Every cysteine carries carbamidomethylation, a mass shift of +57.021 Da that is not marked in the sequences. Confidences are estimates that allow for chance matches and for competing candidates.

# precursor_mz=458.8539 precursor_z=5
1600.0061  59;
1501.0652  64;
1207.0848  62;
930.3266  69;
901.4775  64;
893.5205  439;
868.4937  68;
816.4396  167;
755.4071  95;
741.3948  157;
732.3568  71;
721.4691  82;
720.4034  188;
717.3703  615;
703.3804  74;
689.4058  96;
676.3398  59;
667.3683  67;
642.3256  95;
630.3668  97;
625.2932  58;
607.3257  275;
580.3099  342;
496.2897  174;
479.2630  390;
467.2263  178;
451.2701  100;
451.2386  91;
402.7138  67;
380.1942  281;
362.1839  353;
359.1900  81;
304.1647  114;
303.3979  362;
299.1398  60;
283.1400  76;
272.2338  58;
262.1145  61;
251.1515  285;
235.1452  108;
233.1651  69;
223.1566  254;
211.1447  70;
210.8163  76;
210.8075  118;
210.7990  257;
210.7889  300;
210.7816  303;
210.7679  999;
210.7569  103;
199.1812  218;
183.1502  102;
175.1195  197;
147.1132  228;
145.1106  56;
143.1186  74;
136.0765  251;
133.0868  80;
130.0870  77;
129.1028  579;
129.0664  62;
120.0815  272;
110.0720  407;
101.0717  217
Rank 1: HIEVQLLGDKAGNVVHLYER, probability 99%
Modified residues: none
Calculated monoisotopic mass: 2289.2230 Da
Error: +4.4 ppm
Bonds covered: 11 of 19
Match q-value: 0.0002
Organism: Drosophila melanogaster
Neutral mass: 2289.233 Da
Fragment matches: 101.0717 immonium Q, 110.0720 immonium H, 136.0765 immonium Y, 175.1195 y1, 223.1566 a2, 251.1515 b2, 304.1647 y2, 359.1900 y5++, 362.1839 b3-H2O, 380.1942 b3, 451.2701 a4, 467.2263 y3, 479.2630 b4, 580.3099 y4, 607.3257 b5, 703.3804 b6-NH3, 717.3703 y5, 720.4034 b6, 816.4396 y6

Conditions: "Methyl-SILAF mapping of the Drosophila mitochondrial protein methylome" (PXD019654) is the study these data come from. The sample analysed here came from Drosophila melanogaster. Proteins were proteolysed with trypsin. Fragmentation used: HCD.